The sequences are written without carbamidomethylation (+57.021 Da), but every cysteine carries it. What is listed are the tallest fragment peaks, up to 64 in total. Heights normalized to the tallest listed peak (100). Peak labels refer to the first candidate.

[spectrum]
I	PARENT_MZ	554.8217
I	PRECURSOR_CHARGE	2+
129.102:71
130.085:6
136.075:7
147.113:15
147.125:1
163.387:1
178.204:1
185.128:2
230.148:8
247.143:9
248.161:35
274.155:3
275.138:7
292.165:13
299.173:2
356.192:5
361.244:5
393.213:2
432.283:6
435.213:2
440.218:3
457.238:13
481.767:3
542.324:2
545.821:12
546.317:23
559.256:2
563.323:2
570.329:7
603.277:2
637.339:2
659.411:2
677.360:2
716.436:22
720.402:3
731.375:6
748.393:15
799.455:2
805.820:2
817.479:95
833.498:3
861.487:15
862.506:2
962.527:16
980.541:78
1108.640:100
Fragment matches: 147.11 [y1 +K] | 248.16 [y2 +T] | 361.24 [y3 +I] | 432.28 [y4 +A] | 546.32 [y5 +N] | 659.41 [y6 +I] | 716.44 [y7 +G] | 817.48 [y8 +T] | 980.54 [y9 +Y] | 292.17 [b2 +KY] | 393.21 [b3 +T] | 563.32 [b5 +GI] | 677.36 [b6 +N] | 748.39 [b7 +A] | 861.49 [b8 +I] | 962.53 [b9 +T] | 481.77 [b9 2+] | 129.10 [y1-H2O] | 130.09 [y1-NH3] | 230.15 [y2-H2O] | 799.46 [y8-H2O] | 274.16 [b2-H2O] | 275.14 [b2-NH3] | 731.38 [b7-NH3] | 720.40 [a7] | 545.82 [p-H2O 2+] | 1108.64 [p] | 185.13 [int AI] | 299.17 [int INA] | 356.19 [int GINA] | 136.08 [imm. Y]
Interpretation: KYTGINAITK
Match probability: 99%
Mods: none
Theoretical neutral mass: 1107.6288 Da
Species: Trichoplusia ni
Precursor neutral mass: 1107.629 Da
Stretches of unproven order: none

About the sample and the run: The study's record names Spodoptera frugiperda and Trichoplusia ni. The sample: strain: High Five; material: cells; extract: tryptic peptides, high pH reversed-phase prefractionated; method: MaxQuant Andromeda peak list, HCD FTMS. Digested with trypsin. Processing: isotope clusters collapsed and converted to charge 1; other peaks left as measured.